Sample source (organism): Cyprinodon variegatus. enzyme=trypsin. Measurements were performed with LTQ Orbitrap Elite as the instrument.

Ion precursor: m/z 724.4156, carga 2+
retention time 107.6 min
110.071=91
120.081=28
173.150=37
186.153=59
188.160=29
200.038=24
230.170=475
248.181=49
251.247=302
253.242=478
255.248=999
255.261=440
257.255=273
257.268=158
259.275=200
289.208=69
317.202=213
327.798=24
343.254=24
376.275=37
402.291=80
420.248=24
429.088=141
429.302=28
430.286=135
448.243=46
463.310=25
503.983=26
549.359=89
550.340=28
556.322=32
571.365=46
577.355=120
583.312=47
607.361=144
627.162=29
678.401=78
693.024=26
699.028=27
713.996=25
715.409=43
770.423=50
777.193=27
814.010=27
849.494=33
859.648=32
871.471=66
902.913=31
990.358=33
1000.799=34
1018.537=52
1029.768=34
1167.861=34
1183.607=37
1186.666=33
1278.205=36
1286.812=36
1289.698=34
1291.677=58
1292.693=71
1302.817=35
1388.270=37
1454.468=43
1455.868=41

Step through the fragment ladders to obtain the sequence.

The precursor ion at m/z 724.4156 carries charge 2+, so its neutral mass is 1446.817 Da.

y series, read from the C-terminus, starting from water plus a proton (19.018):
y1 376.275: +357.257 = K(+229.16)
y2 463.310: +87.035 = S
y3 550.340: +87.030 = S
y4 607.361: +57.021 = G
y5 770.423: +163.062 = Y
y6 871.471: +101.048 = T
y7 1018.537: +147.066 = F
What is left from the last y ion to MH+: 429.29 = perhaps L/I + S, or T + V, after taking off the terminal +229.16 (order unknown)

b ladder, starting at 1.007 for a proton, read from the N-terminus:
b1 317.202: +316.195 = S with the terminal +229.16
b2 430.286: +113.084 = L/I
b3 577.355: +147.069 = F
b4 678.401: +101.046 = T

The matching sequence is [TMT6plex]-SLFTYGSSK[TMT6plex], which has a calculated mass of 1446.812 Da. The ladders do not distinguish L from I.

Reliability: confident
Ion assignments:
| m/z | ion |
|---|---|
| 230.17 | tag ion |
| 317.20 | b1 |
| 607.36 | y4 |
| 430.29 | b2 |
| 577.36 | b3 |
| 549.36 | a3 |
| 402.29 | a2 |
| 678.40 | b4 |
| 289.21 | a1 |
| 871.47 | y6 |
| 1018.54 | y7 |
| 770.42 | y5 |
| 715.41 | precursor-H2O²⁺ |
| 376.28 | y1 |
| 120.08 | F immonium |
| 550.34 | y3 |
| 463.31 | y2 |